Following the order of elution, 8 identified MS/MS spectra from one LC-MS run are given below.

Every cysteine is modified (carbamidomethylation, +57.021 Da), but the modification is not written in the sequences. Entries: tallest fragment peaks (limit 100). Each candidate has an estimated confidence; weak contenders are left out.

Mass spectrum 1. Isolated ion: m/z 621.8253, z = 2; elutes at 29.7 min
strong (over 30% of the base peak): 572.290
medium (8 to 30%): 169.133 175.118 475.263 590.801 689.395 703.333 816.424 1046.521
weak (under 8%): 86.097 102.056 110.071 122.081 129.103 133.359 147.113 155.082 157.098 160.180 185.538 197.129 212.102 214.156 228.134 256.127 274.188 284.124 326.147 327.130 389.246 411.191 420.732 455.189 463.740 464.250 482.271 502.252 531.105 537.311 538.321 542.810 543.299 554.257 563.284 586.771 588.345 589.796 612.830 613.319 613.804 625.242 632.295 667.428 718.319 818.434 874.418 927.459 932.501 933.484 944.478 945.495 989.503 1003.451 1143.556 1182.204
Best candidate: VPGGNETISNVR
Assignment confidence: 0.99
Alternatives: none in contention
Labelled peaks:
| m/z | ion |
|---|---|
| 175.118 | y(1) +R |
| 274.188 | y(2) +V |
| 475.263 | y(4) +SN |
| 588.345 | y(5) +I |
| 689.395 | y(6) +T |
| 818.434 | y(7) +E |
| 989.503 | y(9) +GN |
| 1046.521 | y(10) +G |
| 572.290 | y(11)^2 +P |
| 197.129 | b(2) +VP |
| 554.257 | b(6) |
| 563.284 | y(11)-H2O^2 |
| 169.133 | a(2) |
| 613.319 | parent-NH3^2 |
| 155.082 | int(PG) |
| 212.102 | int(PGG) |
| 326.147 | int(PGGN) |
| 455.189 | int(PGGNE) |
| 86.097 | immonium L/I |
| 102.056 | immonium E |

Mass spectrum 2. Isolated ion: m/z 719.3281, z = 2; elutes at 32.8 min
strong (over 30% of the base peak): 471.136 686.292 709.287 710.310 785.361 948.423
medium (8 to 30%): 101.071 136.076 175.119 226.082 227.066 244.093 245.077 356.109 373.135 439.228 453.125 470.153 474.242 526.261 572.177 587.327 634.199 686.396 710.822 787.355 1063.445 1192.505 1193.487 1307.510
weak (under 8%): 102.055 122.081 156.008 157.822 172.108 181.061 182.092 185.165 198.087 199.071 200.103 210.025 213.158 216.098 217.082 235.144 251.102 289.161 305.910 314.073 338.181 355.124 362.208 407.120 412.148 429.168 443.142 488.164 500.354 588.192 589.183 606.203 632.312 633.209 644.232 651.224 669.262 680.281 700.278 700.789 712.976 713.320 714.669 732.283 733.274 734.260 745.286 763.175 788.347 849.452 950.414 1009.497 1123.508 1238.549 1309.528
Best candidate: QADNCYVLGQGGR
Assignment confidence: 0.99
Alternatives: none in contention
Labelled peaks:
| m/z | ion |
|---|---|
| 175.119 | y(1) +R |
| 289.161 | y(3) +GG |
| 474.242 | y(5) +GQ |
| 587.327 | y(6) +L |
| 686.396 | y(7) +V |
| 849.452 | y(8) +Y |
| 1009.497 | y(9) +C |
| 1238.549 | y(11) +DN |
| 200.103 | b(2) +QA |
| 429.168 | b(4) +DN |
| 182.092 | b(2)-H2O |
| 412.148 | b(4)-NH3 |
| 572.177 | b(5)-NH3 |
| 734.260 | b(6)-H2O |
| 101.071 | a(1) |
| 172.108 | a(2) |
| 710.822 | parent-NH3^2 |
| 136.076 | immonium Y |
Probably co-isolated: QDEDYVCSTYR (2+), giving b(2) 244.093, y(2) 338.181, b(3) 373.135, y(3) 439.228, b(4) 488.164, y(4) 526.261, b(5) 651.224, y(5) 686.292, y(6) 785.361, y(7) 948.423, y(8) 1063.445

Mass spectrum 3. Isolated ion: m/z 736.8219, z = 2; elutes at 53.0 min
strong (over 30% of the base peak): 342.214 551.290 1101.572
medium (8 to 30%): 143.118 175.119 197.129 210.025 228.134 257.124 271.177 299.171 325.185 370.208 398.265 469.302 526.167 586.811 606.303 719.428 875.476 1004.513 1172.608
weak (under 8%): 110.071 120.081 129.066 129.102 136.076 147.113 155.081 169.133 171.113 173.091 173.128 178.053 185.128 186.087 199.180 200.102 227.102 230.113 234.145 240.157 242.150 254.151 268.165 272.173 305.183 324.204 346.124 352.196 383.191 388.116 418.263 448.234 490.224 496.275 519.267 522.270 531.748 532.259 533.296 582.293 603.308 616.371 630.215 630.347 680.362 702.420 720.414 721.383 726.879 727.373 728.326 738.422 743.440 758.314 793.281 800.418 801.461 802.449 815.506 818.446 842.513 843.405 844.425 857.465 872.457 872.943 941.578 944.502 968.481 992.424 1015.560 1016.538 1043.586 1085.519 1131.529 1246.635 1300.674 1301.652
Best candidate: [-17.0265]-QEM[+15.9949]NQYFDIASK
Assignment confidence: 0.90
Alternatives: none in contention
Labelled peaks:
| m/z | ion |
|---|---|
| 147.113 | y(1) +K |
| 234.145 | y(2) +S |
| 305.183 | y(3) +A |
| 418.263 | y(4) +I |
| 533.296 | y(5) +D |
| 680.362 | y(6) +F |
| 1085.519 | y(9) +NQY |
| 388.116 | b(3) +[-17.0265]-QEM[+15.9949] |
| 630.215 | b(5) +NQ |
| 793.281 | b(6) +Y |
| 129.102 | y(1)-H2O |
| 120.081 | immonium F |
| 136.076 | immonium Y |

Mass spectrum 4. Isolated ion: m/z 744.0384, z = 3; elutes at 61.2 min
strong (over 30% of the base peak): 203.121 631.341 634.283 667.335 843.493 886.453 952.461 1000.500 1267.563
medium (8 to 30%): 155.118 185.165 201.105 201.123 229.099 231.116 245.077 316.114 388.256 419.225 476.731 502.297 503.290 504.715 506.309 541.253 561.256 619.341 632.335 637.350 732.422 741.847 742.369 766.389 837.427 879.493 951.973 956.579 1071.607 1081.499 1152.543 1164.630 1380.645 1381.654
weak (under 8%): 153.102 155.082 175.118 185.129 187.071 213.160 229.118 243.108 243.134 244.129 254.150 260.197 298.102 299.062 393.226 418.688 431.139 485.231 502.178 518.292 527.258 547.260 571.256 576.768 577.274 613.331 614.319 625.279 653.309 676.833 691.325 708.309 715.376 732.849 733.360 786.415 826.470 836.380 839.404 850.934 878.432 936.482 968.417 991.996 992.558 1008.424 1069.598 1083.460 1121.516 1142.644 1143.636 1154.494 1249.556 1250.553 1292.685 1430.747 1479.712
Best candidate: VMPMAEAAHQGDIFITVTGNK
Assignment confidence: 0.99
Alternatives: none in contention
Labelled peaks:
| m/z | ion |
|---|---|
| 419.225 | y(4) |
| 518.292 | y(5) +V |
| 619.341 | y(6) +T |
| 732.422 | y(7) +I |
| 879.493 | y(8) +F |
| 1164.630 | y(11) +GDI |
| 1292.685 | y(12) +Q |
| 715.376 | y(13)^2 +H |
| 786.415 | y(15)^2 +AA |
| 850.934 | y(16)^2 +E |
| 886.453 | y(17)^2 +A |
| 951.973 | y(18)^2 +M |
| 1000.500 | y(19)^2 +P |
| 667.335 | y(19)^3 |
| 231.116 | b(2) +VM |
| 244.129 | y(2)-NH3 |
| 203.121 | a(2) |
| 571.256 | int(PMAEAA) |

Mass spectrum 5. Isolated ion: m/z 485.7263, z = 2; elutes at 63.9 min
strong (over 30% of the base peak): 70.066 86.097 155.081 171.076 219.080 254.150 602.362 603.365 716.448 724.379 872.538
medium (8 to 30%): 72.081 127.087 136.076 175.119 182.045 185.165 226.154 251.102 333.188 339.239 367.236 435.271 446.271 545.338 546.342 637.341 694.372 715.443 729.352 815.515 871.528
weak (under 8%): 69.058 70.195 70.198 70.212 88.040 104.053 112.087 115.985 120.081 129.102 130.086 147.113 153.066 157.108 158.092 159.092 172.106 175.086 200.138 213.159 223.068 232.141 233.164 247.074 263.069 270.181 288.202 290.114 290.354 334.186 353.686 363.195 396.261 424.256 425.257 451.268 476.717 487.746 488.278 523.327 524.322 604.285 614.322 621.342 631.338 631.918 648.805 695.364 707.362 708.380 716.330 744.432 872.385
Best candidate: DMSW[+15.9949]FLR
Assignment confidence: 0.99
Alternatives: none in contention
Labelled peaks:
| m/z | ion |
|---|---|
| 175.119 | y(1) +R |
| 288.202 | y(2) +L |
| 435.271 | y(3) +F |
| 637.341 | y(4) +W[+15.9949] |
| 724.379 | y(5) +S |
| 247.074 | b(2) +DM |
| 157.108 | y(1)-H2O |
| 158.092 | y(1)-NH3 |
| 353.686 | y(5)-H2O^2 |
| 88.040 | a(1) |
| 219.080 | a(2) |
| 476.717 | parent-H2O^2 |
| 86.097 | immonium L/I |
| 104.053 | immonium M |
| 112.087 | immonium R-NH3 |
| 120.081 | immonium F |
| 159.092 | immonium W |

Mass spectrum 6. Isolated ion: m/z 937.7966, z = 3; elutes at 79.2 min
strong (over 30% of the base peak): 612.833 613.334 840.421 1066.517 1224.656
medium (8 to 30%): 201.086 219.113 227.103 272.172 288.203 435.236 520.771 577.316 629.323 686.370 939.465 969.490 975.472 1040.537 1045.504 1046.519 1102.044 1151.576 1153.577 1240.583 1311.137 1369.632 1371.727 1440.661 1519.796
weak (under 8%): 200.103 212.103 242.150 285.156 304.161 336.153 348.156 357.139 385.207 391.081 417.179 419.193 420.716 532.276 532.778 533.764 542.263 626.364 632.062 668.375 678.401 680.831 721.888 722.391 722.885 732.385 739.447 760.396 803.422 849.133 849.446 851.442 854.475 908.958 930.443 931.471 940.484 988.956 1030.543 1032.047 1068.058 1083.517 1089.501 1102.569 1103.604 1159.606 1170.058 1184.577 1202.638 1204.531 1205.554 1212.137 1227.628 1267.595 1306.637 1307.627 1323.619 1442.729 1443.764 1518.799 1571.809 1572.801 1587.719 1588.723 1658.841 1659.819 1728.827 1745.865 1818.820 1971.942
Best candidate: RIQEVIDDALAFAESSPEPNPEDLR
Assignment confidence: 0.99
Alternatives: none in contention
Labelled peaks:
| m/z | ion |
|---|---|
| 288.203 | y(2) +LR |
| 532.276 | y(4) +ED |
| 629.323 | y(5) +P |
| 840.421 | y(7) +PN |
| 420.716 | y(7)^2 |
| 1066.517 | y(9) +PE |
| 533.764 | y(9)^2 |
| 1240.583 | y(11) +SS |
| 1369.632 | y(12) +E |
| 1440.661 | y(13) +A |
| 1587.719 | y(14) +F |
| 626.364 | b(5) |
| 739.447 | b(6) +I |
| 854.475 | b(7) +D |
| 969.490 | b(8) +D |
| 1040.537 | b(9) +A |
| 520.771 | b(9)^2 |
| 577.316 | b(10)^2 +L |
| 1224.656 | b(11) +A |
| 612.833 | b(11)^2 |
| 1371.727 | b(12) +F |
| 686.370 | b(12)^2 |
| 721.888 | b(13)^2 +A |
| 1571.809 | b(14) +E |
| 1658.841 | b(15) +S |
| 1745.865 | b(16) +S |
| 1971.942 | b(18) +PE |
| 1728.827 | b(16)-NH3 |
| 1083.517 | b(20)-NH3^2 |
| 201.086 | int(AE) |
| 212.103 | int(PN) |
| 219.113 | int(AF) |
| 227.103 | int(PE) |
| 242.150 | int(IQ) |
| 348.156 | int(FAE) |
| 419.193 | int(AFAE) |
| 613.334 | b(11)^2 M+1 |
| 722.391 | b(13)^2 M+1 |

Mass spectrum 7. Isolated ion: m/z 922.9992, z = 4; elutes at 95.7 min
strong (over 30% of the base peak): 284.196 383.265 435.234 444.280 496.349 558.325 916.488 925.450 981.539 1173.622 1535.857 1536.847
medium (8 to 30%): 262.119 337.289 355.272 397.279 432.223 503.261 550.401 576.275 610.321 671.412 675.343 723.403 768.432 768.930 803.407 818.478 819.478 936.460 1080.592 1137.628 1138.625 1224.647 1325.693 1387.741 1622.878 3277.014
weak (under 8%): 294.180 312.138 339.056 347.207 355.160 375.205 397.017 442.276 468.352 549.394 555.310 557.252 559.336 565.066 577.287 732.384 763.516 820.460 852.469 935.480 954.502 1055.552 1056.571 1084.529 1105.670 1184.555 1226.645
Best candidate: ALVVIPAGEVGVIETMGTVDTTPLTSGVYFLNPLSK
Assignment confidence: 0.90
Alternatives: none in contention
Labelled peaks:
| m/z | ion |
|---|---|
| 444.280 | y(4) |
| 558.325 | y(5) +N |
| 671.412 | y(6) +L |
| 818.478 | y(7) +F |
| 981.539 | y(8) +Y |
| 1080.592 | y(9) +V |
| 1137.628 | y(10) +G |
| 1224.647 | y(11) +S |
| 1325.693 | y(12) +T |
| 1535.857 | y(14) +PL |
| 768.432 | y(14)^2 |
| 1055.552 | y(20)^2 |
| 284.196 | b(3) +ALV |
| 383.265 | b(4) +V |
| 496.349 | b(5) +I |
| 1105.670 | b(12) |
| 355.272 | a(4) |
| 468.352 | a(5) |
| 355.160 | int(PAGE) |
| 375.205 | int(FLN) |
| 555.310 | int(PLTSGV) |
| 768.930 | y(14)^2 M+1 |

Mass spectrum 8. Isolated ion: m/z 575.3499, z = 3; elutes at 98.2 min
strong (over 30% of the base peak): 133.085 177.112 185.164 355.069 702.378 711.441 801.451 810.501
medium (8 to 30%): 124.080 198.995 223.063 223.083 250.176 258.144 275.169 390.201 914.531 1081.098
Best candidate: VLSQLVAVIVQALDQK
Assignment confidence: 0.90
Alternatives: none in contention
Labelled peaks:
| m/z | ion |
|---|---|
| 275.169 | y(2) +QK |
| 390.201 | y(3) +D |
| 702.378 | y(6) +QAL |
| 801.451 | y(7) +V |
| 914.531 | y(8) +I |
| 711.441 | b(7) |
| 810.501 | b(8) +V |
| 258.144 | y(2)-NH3 |
| 185.164 | a(2) |

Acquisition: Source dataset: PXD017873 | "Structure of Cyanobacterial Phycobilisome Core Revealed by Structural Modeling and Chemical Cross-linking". The sample is from Synechocystis sp. PCC 6803 substr. GT-S. Proteolytic enzyme: trypsin. Tandem mass spectra were obtained on Q Exactive HF.